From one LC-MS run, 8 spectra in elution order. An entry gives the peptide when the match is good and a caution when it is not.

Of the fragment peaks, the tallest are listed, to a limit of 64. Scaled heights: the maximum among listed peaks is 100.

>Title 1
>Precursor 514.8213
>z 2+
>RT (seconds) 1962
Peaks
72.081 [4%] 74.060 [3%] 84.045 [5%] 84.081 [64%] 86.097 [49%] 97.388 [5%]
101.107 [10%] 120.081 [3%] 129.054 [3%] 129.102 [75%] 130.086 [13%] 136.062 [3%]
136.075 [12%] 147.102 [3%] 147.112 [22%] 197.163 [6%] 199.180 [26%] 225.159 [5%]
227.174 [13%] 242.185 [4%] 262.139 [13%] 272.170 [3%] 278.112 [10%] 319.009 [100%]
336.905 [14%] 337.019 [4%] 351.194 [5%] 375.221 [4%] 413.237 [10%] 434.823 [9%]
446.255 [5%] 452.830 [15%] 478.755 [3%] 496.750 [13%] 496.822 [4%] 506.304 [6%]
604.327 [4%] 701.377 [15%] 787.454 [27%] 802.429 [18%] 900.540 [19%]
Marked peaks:
* 129.102 = y1-18
* 84.081 = immonium K-17
* 86.097 = immonium L/I
* 787.454 = y7
* 147.112 = y1
* 900.540 = y8
* 130.086 = y1-17
* 262.139 = y2
* 101.107 = a1
* 413.237 = internal VEIA
* 506.304 = precursor-17^2
* 225.159 = b2-17
* 84.045 = immonium E-18
* 446.255 = y4
* 72.081 = immonium V
* 375.221 = y3
* 242.185 = b2
Peptide: KLVEIAIDK
Probability: 0.99
Not ruled out: none in contention
Monoisotopic mass: 1027.6277 Da
Error: +0.3 ppm
Neutral mass: 1027.628 Da
Order not fixed by the main ion series: V3-I5

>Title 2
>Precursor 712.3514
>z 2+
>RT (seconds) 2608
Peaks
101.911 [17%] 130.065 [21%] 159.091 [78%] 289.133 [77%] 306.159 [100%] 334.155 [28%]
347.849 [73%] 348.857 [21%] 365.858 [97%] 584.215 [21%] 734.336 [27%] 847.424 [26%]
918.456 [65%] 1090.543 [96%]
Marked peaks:
* 306.159 = a2
* 1090.543 = y11
* 159.091 = immonium W
* 918.456 = b8
* 334.155 = b2
* 734.336 = y7
* 847.424 = y8
Peptide: WFTAALNNGSTNK
Probability: 0.90
Not ruled out: none in contention
Monoisotopic mass: 1422.6892 Da
Error: -0.7 ppm
Neutral mass: 1422.688 Da
Order not fixed by the main ion series: W1-F2, T3-A5, G9-K13

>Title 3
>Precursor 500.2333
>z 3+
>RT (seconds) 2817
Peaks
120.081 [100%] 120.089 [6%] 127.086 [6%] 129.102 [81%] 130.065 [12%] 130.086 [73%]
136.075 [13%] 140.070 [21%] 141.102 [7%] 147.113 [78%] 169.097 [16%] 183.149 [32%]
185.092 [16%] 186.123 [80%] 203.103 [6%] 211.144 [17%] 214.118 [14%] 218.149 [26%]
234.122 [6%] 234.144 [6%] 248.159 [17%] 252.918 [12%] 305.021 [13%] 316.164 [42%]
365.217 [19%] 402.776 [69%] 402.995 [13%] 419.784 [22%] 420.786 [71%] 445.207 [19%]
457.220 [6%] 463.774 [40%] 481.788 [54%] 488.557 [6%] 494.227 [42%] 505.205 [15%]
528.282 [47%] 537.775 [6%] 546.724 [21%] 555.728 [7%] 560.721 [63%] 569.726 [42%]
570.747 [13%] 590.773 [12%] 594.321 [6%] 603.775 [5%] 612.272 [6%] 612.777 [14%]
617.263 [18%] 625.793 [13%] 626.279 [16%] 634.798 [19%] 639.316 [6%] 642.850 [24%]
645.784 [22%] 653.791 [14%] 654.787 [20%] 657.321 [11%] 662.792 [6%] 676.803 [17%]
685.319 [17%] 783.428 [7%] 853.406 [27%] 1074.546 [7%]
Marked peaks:
* 129.102 = y1-18
* 147.113 = y1
* 130.086 = y1-17
* 494.227 = precursor-18^3
* 136.075 = immonium Y
* 1074.546 = y9
* 612.272 = b10^2
* 537.775 = y9^2
* 203.103 = y3^2
Peptide: M[Oxidation]NYELNANKEEK
Probability: 0.55
Not ruled out: another sequence or form - 0.45
Neutral mass: 1497.678 Da

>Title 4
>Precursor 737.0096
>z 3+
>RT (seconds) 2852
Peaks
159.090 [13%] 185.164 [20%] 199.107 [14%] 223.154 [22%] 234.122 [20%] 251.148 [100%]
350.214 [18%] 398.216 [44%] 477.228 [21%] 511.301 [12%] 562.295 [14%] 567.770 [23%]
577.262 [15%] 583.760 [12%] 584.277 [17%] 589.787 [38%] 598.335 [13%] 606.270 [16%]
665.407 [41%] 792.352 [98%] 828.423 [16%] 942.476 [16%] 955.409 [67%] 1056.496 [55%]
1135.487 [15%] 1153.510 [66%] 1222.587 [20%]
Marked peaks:
* 251.148 = b2
* 792.352 = y6
* 955.409 = y7
* 1153.510 = y9
* 1056.496 = b9
* 398.216 = b3
* 223.154 = a2
* 477.228 = y4
* 606.270 = y5
* 942.476 = b8
* 828.423 = b7
* 1135.487 = y9-18
* 577.262 = y9^2
* 199.107 = internal PT
* 159.090 = immonium W
* 598.335 = b5
* 511.301 = b4
Peptide: LHFLSTENNPTYWENSEK
Probability: 0.99
Not ruled out: none in contention
Monoisotopic mass: 2208.0124 Da
Error: -2.4 ppm
Neutral mass: 2208.007 Da
Order not fixed by the main ion series: L1-H2, T6-E7, P10-T11, N15-K18

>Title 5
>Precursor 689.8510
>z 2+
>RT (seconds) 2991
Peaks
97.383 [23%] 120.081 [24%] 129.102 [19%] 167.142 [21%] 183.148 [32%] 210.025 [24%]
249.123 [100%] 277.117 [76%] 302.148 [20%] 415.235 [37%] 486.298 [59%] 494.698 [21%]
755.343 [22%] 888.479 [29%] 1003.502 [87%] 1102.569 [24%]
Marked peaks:
* 249.123 = a2
* 1003.502 = y9
* 277.117 = b2
* 888.479 = y8
* 120.081 = immonium F
* 1102.569 = y10
Peptide: EFVDSLGSLQQR
Probability: 0.90
Not ruled out: none in contention
Monoisotopic mass: 1377.6888 Da
Error: -1.0 ppm
Neutral mass: 1377.687 Da
Order not fixed by the main ion series: E1-F2, S5-R12

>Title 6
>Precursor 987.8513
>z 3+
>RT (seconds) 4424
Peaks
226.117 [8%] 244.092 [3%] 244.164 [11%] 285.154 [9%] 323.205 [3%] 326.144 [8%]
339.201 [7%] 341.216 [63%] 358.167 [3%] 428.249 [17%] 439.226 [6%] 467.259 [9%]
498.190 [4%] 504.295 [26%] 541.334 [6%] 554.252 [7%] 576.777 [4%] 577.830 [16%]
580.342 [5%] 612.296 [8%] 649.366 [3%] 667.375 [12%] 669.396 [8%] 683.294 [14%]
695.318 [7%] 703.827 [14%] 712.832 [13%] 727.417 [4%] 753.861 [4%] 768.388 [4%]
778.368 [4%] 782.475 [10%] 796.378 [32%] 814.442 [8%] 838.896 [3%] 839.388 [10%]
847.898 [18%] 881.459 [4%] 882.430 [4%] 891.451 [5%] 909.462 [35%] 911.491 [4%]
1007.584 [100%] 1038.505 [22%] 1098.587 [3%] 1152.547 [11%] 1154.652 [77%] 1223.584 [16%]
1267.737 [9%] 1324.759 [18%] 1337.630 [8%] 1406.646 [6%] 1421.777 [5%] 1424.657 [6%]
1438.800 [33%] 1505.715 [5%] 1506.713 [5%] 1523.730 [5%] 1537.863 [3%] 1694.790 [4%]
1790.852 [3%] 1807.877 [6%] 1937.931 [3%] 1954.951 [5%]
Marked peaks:
* 1007.584 = y9
* 1154.652 = y10
* 341.216 = y3
* 909.462 = b8
* 1438.800 = y13
* 796.378 = b7
* 504.295 = y9^2
* 1038.505 = b9
* 847.898 = b16^2
* 1324.759 = y12
* 428.249 = y4
* 577.830 = y10^2
* 1223.584 = b11
* 703.827 = b13-18^2
* 683.294 = b6
* 712.832 = b13^2
* 667.375 = internal PQLQLS
* 244.164 = y2
* 1152.547 = b10
* 839.388 = b16-17^2
* 782.475 = y7
* 285.154 = internal NGI
* 467.259 = internal PQLQ
* 1267.737 = y11
* 226.117 = internal PQ
* 669.396 = y6
* 612.296 = b11^2
* 1337.630 = b12
* 326.144 = b3
* 554.252 = b5
* 339.201 = internal PQL
* 439.226 = b4
* 541.334 = y5
* 1424.657 = b13
* 1406.646 = b13-18
* 1807.877 = b17
* 1506.713 = b14-17
* 1505.715 = b14-18
* 1954.951 = b18
* 580.342 = internal PQLQL
* 1523.730 = b14
* 891.451 = b8-18
* 1421.777 = y13-17
* 768.388 = a7
* 1694.790 = b16
* 576.777 = b10^2
* 778.368 = b7-18
* 244.092 = internal EN
* 323.205 = y3-18
* 1537.863 = y14
* 1937.931 = b18-17
* 1790.852 = b17-17
* 838.896 = b16-18^2
Peptide: TSHLDELIENANSVNGIFPQLQLSPPK
Probability: 0.99
Not ruled out: none in contention
Monoisotopic mass: 2960.5244 Da
Error: +2.6 ppm
Neutral mass: 2960.532 Da
Order not fixed by the main ion series: T1-H3, P19-Q20, P26-K27

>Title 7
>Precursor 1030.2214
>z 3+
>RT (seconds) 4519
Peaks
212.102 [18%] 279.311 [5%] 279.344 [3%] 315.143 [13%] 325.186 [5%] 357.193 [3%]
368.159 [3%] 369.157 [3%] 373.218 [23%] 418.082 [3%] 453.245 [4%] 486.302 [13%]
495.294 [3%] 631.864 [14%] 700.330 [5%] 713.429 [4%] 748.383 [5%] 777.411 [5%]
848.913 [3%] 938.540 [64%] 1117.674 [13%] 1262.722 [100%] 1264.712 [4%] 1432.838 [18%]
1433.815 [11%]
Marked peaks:
* 1262.722 = y11
* 938.540 = y8
* 373.218 = y3
* 1432.838 = y13
* 212.102 = internal PN
* 631.864 = y11^2
* 486.302 = y4
* 315.143 = internal WQ
* 325.186 = internal LPN
* 700.330 = b6
* 453.245 = internal NIPQ
* 713.429 = y6
* 357.193 = b3
Peptide: GIWQSQGQSLQQTTLGLPNIPQNILPTR
Probability: 0.90
Not ruled out: none in contention
Monoisotopic mass: 3087.6465 Da
Error: -1.3 ppm
Neutral mass: 3087.642 Da
Order not fixed by the main ion series: G1-W3, Q4-Q6, G7-L15, G16-L17, P18-I20, P21-Q22, N23-I24, P26-R28

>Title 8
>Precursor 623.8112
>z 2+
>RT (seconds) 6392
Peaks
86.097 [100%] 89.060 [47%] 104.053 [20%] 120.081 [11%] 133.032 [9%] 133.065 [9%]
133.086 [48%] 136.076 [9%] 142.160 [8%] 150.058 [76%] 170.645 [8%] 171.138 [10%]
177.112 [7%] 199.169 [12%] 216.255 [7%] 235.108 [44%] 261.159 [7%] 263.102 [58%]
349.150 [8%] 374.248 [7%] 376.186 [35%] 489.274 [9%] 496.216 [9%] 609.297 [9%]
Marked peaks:
* 86.097 = immonium L/I
* 150.058 = y1
* 263.102 = b2
* 235.108 = a2
* 376.186 = b3
* 104.053 = immonium M
* 120.081 = immonium F
* 489.274 = b4
* 136.076 = immonium Y
* 496.216 = internal FYNA
* 349.150 = internal YNA
* 261.159 = internal FL
Peptide: DFLLFYNAIM
Probability: 0.90
Not ruled out: none in contention
Monoisotopic mass: 1245.6104 Da
Error: -2.0 ppm
Neutral mass: 1245.608 Da
Order not fixed by the main ion series: D1-F2, F5-I9

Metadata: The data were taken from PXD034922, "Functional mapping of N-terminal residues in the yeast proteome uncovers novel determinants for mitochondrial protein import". organism=Saccharomyces cerevisiae. Sample details: strain: BY4741; material: cells; genotype: MAK3-protein A tagged; treatment: bait Mak3p (NatC); extract: IgG affinity purification of translating ribosomes (sel-TRAP). Protein cleavage by trypsin. The measurements used Q Exactive as the mass spectrometer and HCD for fragmentation.